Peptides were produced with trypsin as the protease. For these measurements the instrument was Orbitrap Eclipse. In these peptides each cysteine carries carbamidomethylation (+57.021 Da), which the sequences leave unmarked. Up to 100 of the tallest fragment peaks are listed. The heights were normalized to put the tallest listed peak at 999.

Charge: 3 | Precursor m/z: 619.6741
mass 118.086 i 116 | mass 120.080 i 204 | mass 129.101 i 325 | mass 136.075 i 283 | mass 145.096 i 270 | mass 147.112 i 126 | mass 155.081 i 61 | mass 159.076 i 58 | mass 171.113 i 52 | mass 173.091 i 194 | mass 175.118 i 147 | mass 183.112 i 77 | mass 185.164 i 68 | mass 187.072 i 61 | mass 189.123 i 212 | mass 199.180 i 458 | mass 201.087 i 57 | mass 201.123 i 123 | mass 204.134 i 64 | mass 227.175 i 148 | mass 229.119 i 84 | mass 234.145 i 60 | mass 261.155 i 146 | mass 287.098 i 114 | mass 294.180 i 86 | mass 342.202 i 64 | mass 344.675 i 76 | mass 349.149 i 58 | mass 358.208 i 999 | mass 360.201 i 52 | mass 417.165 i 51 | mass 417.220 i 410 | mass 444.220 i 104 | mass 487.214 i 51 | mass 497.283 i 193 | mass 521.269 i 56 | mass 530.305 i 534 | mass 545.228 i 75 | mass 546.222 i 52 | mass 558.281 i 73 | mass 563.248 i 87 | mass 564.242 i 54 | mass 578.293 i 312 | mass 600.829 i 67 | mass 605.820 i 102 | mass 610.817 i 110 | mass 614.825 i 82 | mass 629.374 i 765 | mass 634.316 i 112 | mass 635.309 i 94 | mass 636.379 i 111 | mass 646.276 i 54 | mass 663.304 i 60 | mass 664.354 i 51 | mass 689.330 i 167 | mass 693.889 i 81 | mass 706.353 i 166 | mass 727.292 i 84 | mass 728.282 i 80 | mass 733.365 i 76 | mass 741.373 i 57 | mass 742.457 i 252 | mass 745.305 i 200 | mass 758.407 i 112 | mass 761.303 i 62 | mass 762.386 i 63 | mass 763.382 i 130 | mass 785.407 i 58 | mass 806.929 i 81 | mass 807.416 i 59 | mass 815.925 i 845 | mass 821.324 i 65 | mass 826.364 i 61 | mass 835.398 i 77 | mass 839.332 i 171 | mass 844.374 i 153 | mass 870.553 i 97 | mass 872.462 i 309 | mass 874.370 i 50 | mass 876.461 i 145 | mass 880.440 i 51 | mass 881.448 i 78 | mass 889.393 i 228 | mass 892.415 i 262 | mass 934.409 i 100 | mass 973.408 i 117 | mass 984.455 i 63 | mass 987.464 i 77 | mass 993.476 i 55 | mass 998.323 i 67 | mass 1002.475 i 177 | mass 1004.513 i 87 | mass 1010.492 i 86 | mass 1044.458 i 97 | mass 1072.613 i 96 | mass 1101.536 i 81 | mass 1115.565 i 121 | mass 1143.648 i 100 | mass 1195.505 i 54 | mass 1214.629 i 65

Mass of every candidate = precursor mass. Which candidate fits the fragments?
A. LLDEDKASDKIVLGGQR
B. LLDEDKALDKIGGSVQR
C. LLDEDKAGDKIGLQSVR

A, which is LLDEDKASDKIVLGGQR. b and y ion matches: 22 for A, 11 for B and 11 for C.

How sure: firm
Fragment matches: 175.12 = y1; 199.18 = a2; 227.18 = b2; 342.20 = b3; 360.20 = y3; 417.22 = y4; 530.31 = y5; 558.28 = b10++; 605.82 = b11-H2O++; 614.83 = b11++; 629.37 = y6; 636.38 = y12++; 664.35 = b12++; 693.89 = y13++; 742.46 = y7; 758.41 = y14++; 785.41 = b7; 807.42 = y15-NH3++; 815.93 = y15++; 870.55 = y8; 872.46 = y16++; 987.46 = b9; 1072.61 = y10; 1115.57 = b10; 1143.65 = y11